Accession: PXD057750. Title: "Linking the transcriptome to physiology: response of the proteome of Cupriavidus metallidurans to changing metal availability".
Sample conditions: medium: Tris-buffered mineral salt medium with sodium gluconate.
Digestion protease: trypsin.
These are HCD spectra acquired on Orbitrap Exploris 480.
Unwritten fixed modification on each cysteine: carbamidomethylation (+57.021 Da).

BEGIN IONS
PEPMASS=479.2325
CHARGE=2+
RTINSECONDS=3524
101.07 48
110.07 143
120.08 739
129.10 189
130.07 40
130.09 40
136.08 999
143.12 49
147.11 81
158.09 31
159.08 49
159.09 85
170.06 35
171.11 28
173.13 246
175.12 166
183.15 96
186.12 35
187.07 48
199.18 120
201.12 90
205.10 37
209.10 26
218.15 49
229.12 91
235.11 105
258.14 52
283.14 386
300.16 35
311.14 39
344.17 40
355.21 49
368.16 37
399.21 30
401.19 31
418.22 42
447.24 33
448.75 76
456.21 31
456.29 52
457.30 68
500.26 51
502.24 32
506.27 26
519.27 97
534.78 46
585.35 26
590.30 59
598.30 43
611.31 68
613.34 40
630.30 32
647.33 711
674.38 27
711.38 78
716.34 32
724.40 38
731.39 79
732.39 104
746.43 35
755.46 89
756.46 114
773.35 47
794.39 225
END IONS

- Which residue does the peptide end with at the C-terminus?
  Arginine, symbol R.

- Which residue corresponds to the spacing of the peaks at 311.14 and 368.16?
  The distance between the peaks is 57.02, which fits the residue mass of glycine (G), 57.02.

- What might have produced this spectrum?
  YFGATGWR
Chance of being right: 0.99

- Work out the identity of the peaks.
  imm F: 120.08
imm Y: 136.08
y1-NH3: 158.09
internal TG: 159.08
imm W: 159.09
y1: 175.12
internal FG: 205.10
a2: 283.14
b2: 311.14
y2-NH3: 344.17
b3: 368.16
y3-NH3: 401.19
y3: 418.22
y4-NH3: 502.24
y4: 519.27
y5: 590.30
y6-NH3: 630.30
y6: 647.33
y7: 794.39

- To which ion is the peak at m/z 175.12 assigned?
  m/z 175.12 is identified as y1, representing the last residue (R), charge 1+.

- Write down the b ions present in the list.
  b2 and b3.